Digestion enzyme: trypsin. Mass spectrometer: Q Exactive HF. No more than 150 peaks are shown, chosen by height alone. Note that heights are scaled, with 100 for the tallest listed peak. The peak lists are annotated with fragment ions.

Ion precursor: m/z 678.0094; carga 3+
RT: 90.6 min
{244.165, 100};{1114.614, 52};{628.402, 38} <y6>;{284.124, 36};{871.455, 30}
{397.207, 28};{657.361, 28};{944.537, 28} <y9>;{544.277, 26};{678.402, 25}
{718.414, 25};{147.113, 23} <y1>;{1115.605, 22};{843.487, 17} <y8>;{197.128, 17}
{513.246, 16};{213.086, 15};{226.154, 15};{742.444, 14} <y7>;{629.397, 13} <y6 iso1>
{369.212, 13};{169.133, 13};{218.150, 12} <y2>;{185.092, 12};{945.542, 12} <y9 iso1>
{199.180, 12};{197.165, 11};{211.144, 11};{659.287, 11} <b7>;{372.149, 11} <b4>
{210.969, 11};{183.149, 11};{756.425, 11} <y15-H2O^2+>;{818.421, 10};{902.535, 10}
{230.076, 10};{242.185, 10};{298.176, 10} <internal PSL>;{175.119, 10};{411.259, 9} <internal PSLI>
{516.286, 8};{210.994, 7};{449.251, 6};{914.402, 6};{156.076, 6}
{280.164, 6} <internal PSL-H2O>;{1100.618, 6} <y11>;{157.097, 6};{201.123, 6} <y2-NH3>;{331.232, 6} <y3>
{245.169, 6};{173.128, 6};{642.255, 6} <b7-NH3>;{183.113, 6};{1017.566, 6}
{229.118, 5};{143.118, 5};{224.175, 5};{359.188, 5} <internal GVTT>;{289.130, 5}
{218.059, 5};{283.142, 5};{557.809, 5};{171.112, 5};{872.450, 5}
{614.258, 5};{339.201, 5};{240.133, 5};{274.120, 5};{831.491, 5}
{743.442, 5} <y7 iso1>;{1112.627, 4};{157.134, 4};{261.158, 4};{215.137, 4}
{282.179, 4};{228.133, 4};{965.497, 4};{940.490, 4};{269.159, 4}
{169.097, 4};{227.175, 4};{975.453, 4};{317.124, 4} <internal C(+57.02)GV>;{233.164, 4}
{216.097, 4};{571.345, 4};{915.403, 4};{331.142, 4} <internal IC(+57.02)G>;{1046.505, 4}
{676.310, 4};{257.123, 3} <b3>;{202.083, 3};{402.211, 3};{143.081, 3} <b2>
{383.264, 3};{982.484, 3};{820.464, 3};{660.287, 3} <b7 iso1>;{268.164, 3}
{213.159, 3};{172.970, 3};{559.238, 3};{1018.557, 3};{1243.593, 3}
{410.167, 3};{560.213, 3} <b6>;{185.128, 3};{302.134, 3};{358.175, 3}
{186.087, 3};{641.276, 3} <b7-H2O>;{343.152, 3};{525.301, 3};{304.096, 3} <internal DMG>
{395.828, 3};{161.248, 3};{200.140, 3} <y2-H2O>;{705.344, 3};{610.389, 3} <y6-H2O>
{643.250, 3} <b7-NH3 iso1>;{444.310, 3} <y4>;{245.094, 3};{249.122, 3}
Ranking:
1) AANDMGVIC(+57.02)GVTTNPSLIAK (99%)
Modified residues: carbamidomethylation on C9 | Theoretical neutral mass: 2031.0129 Da | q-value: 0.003 | Neutral mass: 2031.006 Da